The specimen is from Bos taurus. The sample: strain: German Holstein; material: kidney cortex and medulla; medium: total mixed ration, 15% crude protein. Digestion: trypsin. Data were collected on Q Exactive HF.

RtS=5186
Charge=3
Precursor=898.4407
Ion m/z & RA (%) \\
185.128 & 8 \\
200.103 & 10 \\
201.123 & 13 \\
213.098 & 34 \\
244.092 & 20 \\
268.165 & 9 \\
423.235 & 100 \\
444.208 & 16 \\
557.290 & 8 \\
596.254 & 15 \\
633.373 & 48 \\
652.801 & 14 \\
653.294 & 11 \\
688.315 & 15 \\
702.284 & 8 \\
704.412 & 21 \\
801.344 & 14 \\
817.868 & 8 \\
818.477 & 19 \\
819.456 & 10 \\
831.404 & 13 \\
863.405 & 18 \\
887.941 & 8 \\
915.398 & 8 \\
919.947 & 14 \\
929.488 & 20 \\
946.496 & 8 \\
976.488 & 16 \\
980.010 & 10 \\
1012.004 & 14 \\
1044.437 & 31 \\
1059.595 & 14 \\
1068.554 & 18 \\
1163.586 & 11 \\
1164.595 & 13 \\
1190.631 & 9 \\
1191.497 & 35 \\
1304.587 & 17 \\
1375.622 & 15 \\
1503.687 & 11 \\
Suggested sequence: DFSSHQVNEFLAQMLQNAPLPLGH
P(correct): 99%
Next best: none found
Modified residues: none | Monoisotopic mass: 2692.3068 Da | Mass error: -2.4 ppm | Share of listed intensity explained: 71% | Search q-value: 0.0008 | Protein: Leukotriene A-4 hydrolase (LTA4H, Q3SZH7) | Position in protein: 494-517 | Precursor neutral mass: 2692.300 Da | Residues whose order the peaks leave open: D1-Q6, Q16-N17, P19-L20, P21-L22, G23-H24
Interpreted peaks: 185.128 is int. LA | 200.103 is int. AQ | 213.098 is y(2) | 244.092 is int. NE | 268.165 is int. PLG | 423.235 is y(4) | 596.254 is b(10)²⁺ | 633.373 is y(6) | 652.801 is b(11)²⁺ | 688.315 is b(12)²⁺ | 702.284 is b(6) | 704.412 is y(7) | 801.344 is b(7) | 817.868 is b(14)²⁺ | 915.398 is b(8) | 929.488 is y(9)-NH3 | 946.496 is y(9) | 1044.437 is b(9) | 1059.595 is y(10) | 1163.586 is y(21)-H2O²⁺ | 1190.631 is y(11) | 1191.497 is b(10) | 1304.587 is b(11) | 1375.622 is b(12) | 1503.687 is b(13)